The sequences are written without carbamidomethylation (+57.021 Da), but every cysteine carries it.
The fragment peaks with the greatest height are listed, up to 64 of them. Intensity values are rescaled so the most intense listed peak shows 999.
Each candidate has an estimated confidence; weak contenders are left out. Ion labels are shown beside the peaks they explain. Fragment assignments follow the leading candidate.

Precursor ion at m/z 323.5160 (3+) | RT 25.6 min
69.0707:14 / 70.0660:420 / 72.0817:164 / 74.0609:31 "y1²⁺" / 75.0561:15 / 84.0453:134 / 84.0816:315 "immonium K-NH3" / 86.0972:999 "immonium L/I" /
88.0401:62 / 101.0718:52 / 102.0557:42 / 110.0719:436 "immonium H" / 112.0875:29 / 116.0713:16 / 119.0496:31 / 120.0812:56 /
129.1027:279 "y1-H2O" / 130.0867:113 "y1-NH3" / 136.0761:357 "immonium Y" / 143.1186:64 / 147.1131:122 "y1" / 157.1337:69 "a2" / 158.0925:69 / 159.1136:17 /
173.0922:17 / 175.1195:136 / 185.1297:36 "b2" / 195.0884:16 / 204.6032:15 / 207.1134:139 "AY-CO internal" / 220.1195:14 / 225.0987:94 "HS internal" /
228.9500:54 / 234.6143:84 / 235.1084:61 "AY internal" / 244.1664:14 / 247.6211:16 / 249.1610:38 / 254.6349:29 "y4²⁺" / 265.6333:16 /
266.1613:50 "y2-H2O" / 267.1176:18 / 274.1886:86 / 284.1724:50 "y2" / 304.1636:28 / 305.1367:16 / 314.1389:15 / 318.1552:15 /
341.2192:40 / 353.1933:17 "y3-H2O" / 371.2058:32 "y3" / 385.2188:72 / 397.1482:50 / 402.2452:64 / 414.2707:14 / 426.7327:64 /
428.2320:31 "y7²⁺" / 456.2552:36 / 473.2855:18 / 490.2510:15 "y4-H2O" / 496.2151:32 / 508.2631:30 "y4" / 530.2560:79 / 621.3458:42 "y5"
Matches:
#1 LAYLHSHK, probability 99%
Mods: none
Monoisotopic mass: 967.5240 Da
Precursor error: +2.3 ppm
Protein match: Ras GTPase-activating-like protein IQGAP1 (Iqgap1, Q9JKF1)
Position in protein: 799-806
Stretches of unproven order: none

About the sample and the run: The sample is from Mus musculus. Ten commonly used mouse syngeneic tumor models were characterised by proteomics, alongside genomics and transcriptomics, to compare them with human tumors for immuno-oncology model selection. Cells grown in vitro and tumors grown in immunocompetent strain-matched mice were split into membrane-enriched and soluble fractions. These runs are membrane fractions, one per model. Sample conditions: strain: A20; tumor type: B cell lymphoma; extract: membrane-enriched fraction. Peptides were generated by digestion with trypsin. Acquisition: HCD on Q Exactive.